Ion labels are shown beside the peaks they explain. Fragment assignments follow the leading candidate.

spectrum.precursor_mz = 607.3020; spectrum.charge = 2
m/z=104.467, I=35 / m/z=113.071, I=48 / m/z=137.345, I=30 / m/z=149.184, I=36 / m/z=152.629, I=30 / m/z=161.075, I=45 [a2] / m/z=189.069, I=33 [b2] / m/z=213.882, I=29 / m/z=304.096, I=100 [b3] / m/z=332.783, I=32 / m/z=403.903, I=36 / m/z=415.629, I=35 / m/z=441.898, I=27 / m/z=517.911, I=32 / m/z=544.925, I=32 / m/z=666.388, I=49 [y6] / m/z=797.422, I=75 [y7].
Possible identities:
* GMDIMFVTTAK (highly likely)
Mods: none | Calculated monoisotopic mass: 1212.5883 Da | Source protein: Large ribosomal subunit protein uL5 (rplE, A0A4P9C8B4) | Location: 151-161 | Species: Eubacterium maltosivorans | Measured neutral mass: 1212.589 Da | Residues the ladder does not order: G1-M2, F6-K11

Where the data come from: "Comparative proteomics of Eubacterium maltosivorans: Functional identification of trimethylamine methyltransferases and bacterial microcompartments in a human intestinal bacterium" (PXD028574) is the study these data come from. This one is from Eubacterium maltosivorans. Experimental condition: material: cells; medium: basal medium with 2.5 g/L peptone and 2.5 g/L yeast extract; treatment: betaine; dose: 20 mM; time: late exponential phase. The peptides result from digestion with trypsin. Tandem mass spectra were obtained on Orbitrap Exploris 480 by means of HCD fragmentation.